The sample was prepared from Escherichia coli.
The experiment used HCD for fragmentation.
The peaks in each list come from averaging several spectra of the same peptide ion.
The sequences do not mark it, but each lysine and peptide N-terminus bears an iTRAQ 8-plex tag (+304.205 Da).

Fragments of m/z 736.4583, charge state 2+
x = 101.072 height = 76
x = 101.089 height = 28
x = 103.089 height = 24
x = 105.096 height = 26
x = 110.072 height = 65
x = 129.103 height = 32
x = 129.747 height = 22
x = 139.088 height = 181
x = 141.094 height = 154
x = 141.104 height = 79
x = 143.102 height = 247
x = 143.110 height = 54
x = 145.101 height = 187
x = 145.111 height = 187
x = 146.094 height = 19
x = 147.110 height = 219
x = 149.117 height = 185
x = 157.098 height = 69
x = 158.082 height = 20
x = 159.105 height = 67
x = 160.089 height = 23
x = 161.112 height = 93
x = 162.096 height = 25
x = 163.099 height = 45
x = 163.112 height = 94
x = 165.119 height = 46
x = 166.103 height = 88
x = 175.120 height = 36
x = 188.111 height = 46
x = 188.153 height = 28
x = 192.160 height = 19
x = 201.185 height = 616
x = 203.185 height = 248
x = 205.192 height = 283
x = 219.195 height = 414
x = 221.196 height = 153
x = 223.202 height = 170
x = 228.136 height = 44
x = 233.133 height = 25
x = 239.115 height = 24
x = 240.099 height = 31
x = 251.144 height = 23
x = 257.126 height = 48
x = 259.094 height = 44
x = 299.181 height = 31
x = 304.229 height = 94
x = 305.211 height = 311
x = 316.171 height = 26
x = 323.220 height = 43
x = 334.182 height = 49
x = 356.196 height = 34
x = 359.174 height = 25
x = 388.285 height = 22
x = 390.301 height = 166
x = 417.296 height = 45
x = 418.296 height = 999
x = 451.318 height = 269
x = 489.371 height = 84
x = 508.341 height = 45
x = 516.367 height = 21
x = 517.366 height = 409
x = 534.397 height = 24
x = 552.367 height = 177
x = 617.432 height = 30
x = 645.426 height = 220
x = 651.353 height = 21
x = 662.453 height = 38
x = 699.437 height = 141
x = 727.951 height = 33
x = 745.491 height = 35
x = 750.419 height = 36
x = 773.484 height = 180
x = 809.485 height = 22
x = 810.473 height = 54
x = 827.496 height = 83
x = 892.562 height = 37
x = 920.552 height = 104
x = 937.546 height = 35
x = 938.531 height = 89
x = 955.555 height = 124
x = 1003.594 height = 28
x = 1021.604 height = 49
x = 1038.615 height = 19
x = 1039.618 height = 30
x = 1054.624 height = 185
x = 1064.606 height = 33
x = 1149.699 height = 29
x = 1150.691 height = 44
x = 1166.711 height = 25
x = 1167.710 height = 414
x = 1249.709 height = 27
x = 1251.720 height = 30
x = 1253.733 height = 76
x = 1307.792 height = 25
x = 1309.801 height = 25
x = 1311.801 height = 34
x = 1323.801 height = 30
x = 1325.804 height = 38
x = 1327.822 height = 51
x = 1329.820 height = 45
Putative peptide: LVQQFTK (prob. 0.99)
Chemical formula: C54[13C]14H114N16[15N]2O17; Explained intensity: 40%; Taxon: Escherichia coli
Fragment assignments: 101.072 -> Imm-Q, 305.211 -> whole tag, 356.196 -> internal VQQ, 390.301 -> a1+, 418.296 -> b1+, 451.318 -> y1+, 489.371 -> a2+, 517.366 -> b2+, 552.367 -> y2+, 617.432 -> a3+, 645.426 -> b3+, 699.437 -> y3+, 727.951 -> precursor-NH3++, 745.491 -> a4+, 773.484 -> b4+, 809.485 -> y4-H2O+, 810.473 -> y4-NH3+, 827.496 -> y4+, 892.562 -> a5+, 920.552 -> b5+, 937.546 -> y5-H2O+, 938.531 -> y5-NH3+, 955.555 -> y5+, 1003.594 -> b6-H2O+, 1021.604 -> b6+, 1054.624 -> y6+